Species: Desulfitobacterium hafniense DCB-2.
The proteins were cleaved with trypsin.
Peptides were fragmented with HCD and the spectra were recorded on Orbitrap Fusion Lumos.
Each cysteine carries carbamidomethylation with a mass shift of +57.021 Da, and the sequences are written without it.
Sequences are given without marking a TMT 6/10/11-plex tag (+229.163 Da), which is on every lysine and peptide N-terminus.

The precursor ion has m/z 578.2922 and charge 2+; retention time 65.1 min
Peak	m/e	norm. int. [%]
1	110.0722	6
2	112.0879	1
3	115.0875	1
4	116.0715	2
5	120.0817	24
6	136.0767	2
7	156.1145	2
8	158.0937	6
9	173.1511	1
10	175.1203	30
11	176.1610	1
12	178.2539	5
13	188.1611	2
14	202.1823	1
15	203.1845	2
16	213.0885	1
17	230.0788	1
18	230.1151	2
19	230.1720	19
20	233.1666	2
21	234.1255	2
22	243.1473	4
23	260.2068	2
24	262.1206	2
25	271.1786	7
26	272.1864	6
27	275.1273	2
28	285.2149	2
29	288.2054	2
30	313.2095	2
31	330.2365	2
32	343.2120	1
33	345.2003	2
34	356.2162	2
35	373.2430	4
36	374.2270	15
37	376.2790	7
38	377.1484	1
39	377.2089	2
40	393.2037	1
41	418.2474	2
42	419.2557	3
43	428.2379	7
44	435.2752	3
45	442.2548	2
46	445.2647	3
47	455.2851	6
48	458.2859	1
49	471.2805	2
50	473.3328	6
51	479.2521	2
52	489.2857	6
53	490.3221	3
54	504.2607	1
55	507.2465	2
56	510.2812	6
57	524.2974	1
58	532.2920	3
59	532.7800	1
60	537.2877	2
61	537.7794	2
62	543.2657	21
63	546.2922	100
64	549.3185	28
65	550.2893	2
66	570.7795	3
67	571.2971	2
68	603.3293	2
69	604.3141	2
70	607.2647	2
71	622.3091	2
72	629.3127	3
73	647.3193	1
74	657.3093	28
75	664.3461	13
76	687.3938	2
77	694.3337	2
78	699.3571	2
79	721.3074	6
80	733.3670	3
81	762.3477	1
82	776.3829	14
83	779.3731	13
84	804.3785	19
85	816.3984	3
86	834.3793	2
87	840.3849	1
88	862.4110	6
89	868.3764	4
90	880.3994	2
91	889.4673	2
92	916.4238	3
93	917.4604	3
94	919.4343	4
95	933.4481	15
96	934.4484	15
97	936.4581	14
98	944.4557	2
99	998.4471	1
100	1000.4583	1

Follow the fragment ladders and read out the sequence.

The precursor is at m/z 578.2922, its charge is 2+, and its neutral mass is 1154.570 Da.

Take water plus a proton (19.018) as the start and read the y series from the C-terminus:
y1 175.1203: +156.1025 = R
y2 288.2054: +113.0851 = L/I
y3 435.2752: +147.0698 = F
y4 549.3185: +114.0433 = N
y5 664.3461: +115.0276 = D
y6 779.3731: +115.0270 = D
How far from the last y ion to MH+? 376.20 = M(+15.99) with the terminal +229.16

b fragments, read from the N-terminus, starting with one proton (1.007):
b1 377.2089: +376.2016 = M(+15.99) with the terminal +229.16
b3 607.2647: +230.0558 = perhaps D + D
b4 721.3074: +114.0427 = N
b5 868.3764: +147.0690 = F
How far from the last b ion to MH+ minus water? 269.19 = possibly L/I + R (order not shown)

It matches M[+15.9949]DDNFIR, which is 1154.559 Da by calculation. Note that the steps do not separate L from I.

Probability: 99%
Marked peaks: 546.2922 -> p-CH4SO^2+, 175.1203 -> y1, 657.3093 -> b4-CH4SO, 549.3185 -> y4, 120.0817 -> imm F, 543.2657 -> b3-CH4SO, 804.3785 -> b5-CH4SO, 230.1720 -> cleaved tag, 779.3731 -> y6, 664.3461 -> y5, 271.1786 -> y2-NH3, 428.2379 -> b2-CH4SO, 721.3074 -> b4, 158.0937 -> y1-NH3, 868.3764 -> b5, 532.2920 -> y4-NH3, 435.2752 -> y3, 917.4604 -> b6-CH4SO, 288.2054 -> y2, 607.2647 -> b3, 418.2474 -> y3-NH3, 377.2089 -> b1, 762.3477 -> y6-NH3, 377.1484 -> internal DNF, 647.3193 -> y5-NH3, 112.0879 -> imm R-NH3, 840.3849 -> a5